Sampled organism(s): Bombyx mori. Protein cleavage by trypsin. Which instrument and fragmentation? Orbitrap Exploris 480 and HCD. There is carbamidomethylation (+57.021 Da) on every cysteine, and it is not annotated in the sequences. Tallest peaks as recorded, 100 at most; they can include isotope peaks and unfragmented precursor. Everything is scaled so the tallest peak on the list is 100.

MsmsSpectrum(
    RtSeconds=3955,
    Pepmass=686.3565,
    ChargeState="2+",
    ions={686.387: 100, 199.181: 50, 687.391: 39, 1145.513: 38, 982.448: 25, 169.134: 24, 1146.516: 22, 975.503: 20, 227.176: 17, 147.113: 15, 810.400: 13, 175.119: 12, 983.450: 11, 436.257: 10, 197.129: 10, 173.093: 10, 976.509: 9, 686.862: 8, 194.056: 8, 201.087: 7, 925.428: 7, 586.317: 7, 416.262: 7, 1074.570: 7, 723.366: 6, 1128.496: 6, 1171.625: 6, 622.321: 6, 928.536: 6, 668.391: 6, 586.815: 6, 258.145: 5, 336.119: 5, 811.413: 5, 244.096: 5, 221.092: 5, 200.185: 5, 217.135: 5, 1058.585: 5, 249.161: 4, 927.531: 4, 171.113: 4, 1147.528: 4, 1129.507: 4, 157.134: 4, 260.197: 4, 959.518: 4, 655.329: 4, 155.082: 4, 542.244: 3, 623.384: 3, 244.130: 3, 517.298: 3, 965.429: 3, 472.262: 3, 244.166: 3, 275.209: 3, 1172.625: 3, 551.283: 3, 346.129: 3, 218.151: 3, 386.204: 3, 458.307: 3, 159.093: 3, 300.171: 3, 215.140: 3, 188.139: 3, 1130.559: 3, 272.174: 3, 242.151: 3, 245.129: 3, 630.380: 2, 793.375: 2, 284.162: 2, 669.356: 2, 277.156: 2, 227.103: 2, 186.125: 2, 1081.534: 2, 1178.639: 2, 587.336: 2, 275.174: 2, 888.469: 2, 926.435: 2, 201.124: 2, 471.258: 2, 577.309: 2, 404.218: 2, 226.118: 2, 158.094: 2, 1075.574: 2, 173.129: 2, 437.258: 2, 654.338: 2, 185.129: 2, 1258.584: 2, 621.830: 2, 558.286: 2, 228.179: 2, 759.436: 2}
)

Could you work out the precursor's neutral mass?
Taking the proton mass 1.00728 off the m/z and then multiplying by 2 gives 1370.698 Da.

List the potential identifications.
AEPVSEEILEQK
Assignment confidence: 99%

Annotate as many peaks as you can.
147.113  y1
173.093  a2
201.087  b2
258.145  y2-NH3
275.174  y2
386.204  y3-H2O
404.218  y3
517.298  y4
577.309  y10-H2O^2
586.317  y10^2
586.815  y10^2+i
630.380  y5
759.436  y6
888.469  y7
975.503  y8
976.509  y8+i
1074.570  y9
1075.574  y9+i
1171.625  y10
1172.625  y10+i

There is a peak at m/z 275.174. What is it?
m/z 275.174 is due to y2, that is, the last 2 residues (QK), charge 1+.

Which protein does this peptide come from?
Large ribosomal subunit protein uL16m (A0A8R2DP98), residues 225 to 236; the same sequence is also encoded elsewhere (other genes: 1).